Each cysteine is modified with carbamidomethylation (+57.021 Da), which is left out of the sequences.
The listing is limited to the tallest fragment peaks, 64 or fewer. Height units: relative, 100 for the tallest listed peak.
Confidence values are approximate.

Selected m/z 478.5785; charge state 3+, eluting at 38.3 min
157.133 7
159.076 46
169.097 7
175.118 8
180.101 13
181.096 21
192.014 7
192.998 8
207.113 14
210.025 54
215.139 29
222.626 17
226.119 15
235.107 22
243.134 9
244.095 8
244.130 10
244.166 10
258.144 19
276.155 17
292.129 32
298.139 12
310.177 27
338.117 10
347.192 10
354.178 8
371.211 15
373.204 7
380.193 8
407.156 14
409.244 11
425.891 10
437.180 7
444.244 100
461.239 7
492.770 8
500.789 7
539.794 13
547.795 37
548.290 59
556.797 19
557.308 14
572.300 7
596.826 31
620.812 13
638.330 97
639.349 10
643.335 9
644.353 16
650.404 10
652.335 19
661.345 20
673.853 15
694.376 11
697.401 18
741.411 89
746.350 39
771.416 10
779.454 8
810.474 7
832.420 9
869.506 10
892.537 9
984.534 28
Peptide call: SAYQDKPSLPAEK - 99%
PTMs: none | Error: -4.3 ppm | Explained intensity: 56% | Backbone bonds with an ion: 9 of 12 | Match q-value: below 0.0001 | Neutral mass: 1432.714 Da | Order taken from the database: P7-L9, E12-K13
Interpreted peaks: [(159.076, "b2"), (169.097, "internal PA"), (207.113, "internal AY-CO"), (222.626, "y4^2"), (235.107, "internal AY"), (244.130, "internal DK"), (258.144, "y2-H2O"), (276.155, "y2"), (292.129, "internal YQ"), (298.139, "internal PAE"), (347.192, "y3"), (371.211, "y7^2"), (407.156, "internal YQD"), (425.891, "y11^3"), (444.244, "y4"), (492.770, "y9^2"), (547.795, "y10-H2O^2"), (548.290, "y10-NH3^2"), (556.797, "y10^2"), (638.330, "y11^2"), (673.853, "y12^2"), (741.411, "y7"), (869.506, "y8"), (984.534, "y9")]

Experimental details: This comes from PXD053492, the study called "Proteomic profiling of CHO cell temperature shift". The biological material was derived from Cricetulus griseus. Recorded for this sample: strain: CHO-K1 (monoclonal antibody producing); material: cells; medium: SFM-II; treatment: 37 °C (no shift). Digested with trypsin. Acquired on Orbitrap Eclipse with HCD.